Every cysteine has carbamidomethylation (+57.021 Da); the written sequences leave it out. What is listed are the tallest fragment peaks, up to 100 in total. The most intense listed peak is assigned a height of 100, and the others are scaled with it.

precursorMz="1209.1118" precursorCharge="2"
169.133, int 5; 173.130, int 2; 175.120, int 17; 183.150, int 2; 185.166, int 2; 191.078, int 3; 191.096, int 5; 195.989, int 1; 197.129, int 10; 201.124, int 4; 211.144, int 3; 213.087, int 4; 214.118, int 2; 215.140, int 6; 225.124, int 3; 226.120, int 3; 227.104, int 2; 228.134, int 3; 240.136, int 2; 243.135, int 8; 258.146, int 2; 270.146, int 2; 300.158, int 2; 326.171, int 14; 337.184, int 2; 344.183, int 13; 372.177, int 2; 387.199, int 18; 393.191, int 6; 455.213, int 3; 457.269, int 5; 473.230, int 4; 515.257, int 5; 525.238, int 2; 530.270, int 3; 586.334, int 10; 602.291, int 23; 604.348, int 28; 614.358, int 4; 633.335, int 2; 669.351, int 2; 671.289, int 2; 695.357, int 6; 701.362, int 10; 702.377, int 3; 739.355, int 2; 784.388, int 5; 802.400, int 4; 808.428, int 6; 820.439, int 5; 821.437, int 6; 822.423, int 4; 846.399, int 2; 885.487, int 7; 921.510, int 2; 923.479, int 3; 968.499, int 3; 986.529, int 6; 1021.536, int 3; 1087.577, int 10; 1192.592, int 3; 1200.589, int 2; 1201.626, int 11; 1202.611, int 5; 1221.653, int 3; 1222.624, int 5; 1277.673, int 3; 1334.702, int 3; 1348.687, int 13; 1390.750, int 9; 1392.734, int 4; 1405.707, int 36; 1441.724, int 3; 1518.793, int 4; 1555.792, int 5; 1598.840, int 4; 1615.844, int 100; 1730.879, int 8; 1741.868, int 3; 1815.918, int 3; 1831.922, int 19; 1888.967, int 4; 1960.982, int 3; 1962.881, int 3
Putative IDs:
1. LTELETDPLGFNTTALVSQPDR, near certain
Formula: C105H169N27O38; Matched intensity: 65%; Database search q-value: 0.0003; Protein match: Plasmid stabilization system protein (SRIMR7_14120, A0ABY3YZ67); Protein positions: 31-52
Peak labels:
175.120,y1
183.150,PL-CO internal
197.129,b2-H2O
211.144,PL internal
213.087,DP internal
215.140,b2
225.124,EL-H2O internal
226.120,QP internal
243.135,EL internal
326.171,b3-H2O
344.183,b3
372.177,ELE internal
387.199,y3
457.269,b4
515.257,y4
602.291,y5
669.351,b6-H2O
701.362,y6
808.428,y15++
885.487,y8
986.529,y9
1087.577,y10
1200.589,parent-NH3++
1201.626,y11
1348.687,y12
1405.707,y13
1518.793,y14
1598.840,y15-NH3
1615.844,y15
1730.879,y16
1831.922,y17
1960.982,y18

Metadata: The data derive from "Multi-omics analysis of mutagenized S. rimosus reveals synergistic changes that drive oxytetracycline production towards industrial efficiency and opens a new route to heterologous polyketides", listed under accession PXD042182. The analysed material came from Streptomyces rimosus subsp. rimosus. Experimental condition: material: cells. The protease used was trypsin. Spectrometer: Q Exactive HF. Multiply charged fragments may be listed at their singly charged m/z, since the data were charge-deconvoluted.